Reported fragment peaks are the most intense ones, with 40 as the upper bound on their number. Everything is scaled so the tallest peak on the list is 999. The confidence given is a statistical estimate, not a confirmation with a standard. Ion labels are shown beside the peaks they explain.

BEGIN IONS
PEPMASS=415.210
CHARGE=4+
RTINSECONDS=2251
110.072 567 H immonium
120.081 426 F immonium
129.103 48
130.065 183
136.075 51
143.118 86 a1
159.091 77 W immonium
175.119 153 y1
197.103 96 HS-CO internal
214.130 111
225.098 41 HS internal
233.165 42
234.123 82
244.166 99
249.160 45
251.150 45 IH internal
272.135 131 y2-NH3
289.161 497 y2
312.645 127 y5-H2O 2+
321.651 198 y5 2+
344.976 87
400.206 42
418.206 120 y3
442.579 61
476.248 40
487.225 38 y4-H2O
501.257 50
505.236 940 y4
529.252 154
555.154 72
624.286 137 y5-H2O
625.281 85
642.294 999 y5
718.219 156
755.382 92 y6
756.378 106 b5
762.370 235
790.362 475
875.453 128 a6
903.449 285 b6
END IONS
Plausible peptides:
#1 (+42.01)-KRWENFIHSENR - 0.99
Bond coverage: 7 of 11
From protein: Casein kinase II subunit alpha' (CSNK2A2, P19784)
Organism: Homo sapiens

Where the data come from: organism=Homo sapiens. Proteins were proteolysed with trypsin. The peptide ions were fragmented by HCD.